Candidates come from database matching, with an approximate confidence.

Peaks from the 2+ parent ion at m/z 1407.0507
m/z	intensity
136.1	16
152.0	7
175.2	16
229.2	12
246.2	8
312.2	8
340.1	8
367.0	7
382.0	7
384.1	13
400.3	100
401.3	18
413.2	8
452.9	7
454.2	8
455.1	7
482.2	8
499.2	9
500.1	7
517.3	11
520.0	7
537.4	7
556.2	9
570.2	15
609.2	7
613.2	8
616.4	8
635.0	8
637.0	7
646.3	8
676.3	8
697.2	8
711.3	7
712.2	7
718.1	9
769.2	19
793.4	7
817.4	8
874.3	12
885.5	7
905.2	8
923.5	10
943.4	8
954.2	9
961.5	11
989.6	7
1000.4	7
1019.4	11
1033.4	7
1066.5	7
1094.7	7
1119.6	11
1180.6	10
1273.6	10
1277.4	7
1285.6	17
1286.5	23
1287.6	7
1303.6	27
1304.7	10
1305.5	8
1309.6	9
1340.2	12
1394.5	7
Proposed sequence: not identified

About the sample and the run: Sample from Mus musculus. MS/MS acquired on Orbitrap Fusion Lumos. Fragment m/z values are accurate only to about 0.5.